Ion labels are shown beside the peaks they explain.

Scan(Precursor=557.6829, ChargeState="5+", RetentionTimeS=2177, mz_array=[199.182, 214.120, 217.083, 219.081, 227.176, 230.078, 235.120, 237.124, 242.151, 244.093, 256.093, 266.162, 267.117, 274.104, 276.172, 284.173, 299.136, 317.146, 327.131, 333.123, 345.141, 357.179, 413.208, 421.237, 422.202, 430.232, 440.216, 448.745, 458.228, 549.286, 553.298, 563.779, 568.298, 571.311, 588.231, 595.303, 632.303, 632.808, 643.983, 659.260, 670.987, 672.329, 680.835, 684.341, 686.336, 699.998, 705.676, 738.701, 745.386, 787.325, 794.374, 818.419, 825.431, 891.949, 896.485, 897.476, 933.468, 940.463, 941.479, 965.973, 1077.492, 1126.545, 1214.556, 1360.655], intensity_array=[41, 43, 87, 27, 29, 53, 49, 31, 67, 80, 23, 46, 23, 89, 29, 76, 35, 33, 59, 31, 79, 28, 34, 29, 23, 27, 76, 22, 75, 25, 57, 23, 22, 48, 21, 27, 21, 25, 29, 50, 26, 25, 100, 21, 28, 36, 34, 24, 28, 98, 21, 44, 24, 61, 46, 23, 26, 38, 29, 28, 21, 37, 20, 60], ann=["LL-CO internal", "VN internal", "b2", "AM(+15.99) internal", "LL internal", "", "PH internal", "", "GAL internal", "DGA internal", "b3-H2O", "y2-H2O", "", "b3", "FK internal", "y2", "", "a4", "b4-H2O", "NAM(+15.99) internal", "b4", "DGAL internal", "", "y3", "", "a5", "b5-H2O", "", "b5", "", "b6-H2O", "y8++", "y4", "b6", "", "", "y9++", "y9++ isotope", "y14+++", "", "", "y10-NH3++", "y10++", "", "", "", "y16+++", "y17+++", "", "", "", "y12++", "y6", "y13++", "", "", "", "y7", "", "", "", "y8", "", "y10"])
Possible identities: {"TDGALLVNAM(+15.99)FFKPHWDEKFHHK": "high, 99%"}
Mods: oxidation on M10 | Formula: C130H186N34O33S | Monoisotopic mass: 2783.3642 Da | Matched intensity: 69% | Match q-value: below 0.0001 | Source protein: Serpin H1 (SERPINH1, P50454) | Protein positions: 195-217 | Taxon: Homo sapiens | Measured neutral mass: 2783.378 Da

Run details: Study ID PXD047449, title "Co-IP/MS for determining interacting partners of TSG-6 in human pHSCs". Species: Homo sapiens. Recorded for this sample: material: primary hepatic stellate cells; treatment: vehicle (PBS); time: 1 h; extract: anti-His tag co-immunoprecipitation. Proteins were digested with trypsin. Run on Orbitrap Fusion, fragmented with HCD.